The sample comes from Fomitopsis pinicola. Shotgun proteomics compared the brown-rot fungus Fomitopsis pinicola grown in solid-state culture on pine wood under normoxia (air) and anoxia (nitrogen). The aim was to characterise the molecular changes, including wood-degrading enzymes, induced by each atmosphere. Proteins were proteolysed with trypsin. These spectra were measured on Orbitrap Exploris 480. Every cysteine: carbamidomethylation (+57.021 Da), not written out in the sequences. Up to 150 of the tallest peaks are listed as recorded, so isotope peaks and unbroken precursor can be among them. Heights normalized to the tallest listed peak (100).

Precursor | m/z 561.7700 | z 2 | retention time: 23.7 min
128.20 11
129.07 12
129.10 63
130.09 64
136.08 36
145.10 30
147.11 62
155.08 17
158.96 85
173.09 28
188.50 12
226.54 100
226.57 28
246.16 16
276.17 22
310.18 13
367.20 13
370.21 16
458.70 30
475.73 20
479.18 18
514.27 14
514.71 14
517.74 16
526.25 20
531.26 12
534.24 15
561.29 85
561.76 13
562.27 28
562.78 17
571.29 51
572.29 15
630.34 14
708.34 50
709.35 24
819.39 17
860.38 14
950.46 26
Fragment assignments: 147.11 = y1, 310.18 = y2, 367.20 = y3, 514.27 = y4, 571.29 = y5, 708.34 = y6, 950.46 = y8, 475.73 = y8 2+, 526.25 = y9 2+, 173.09 = b2, 129.10 = y1-H2O, 130.09 = y1-NH3, 819.39 = y7-NH3, 517.74 = y9-NH3 2+, 155.08 = b2-H2O, 534.24 = b5-H2O, 145.10 = a2, 136.08 = imm Y, 572.29 = y5 13C, 709.35 = y6 13C
Peptide call: ATNQHGFGYK (99%)
Modifications: none; Calculated monoisotopic mass: 1121.5254 Da; Share of listed intensity explained: 52%; Bonds covered: 8 of 9; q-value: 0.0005; From protein: Peptidyl-prolyl cis-trans isomerase (FOMPIDRAFT_1025379, S8DTA1); Residues the ladder does not order: N3-Q4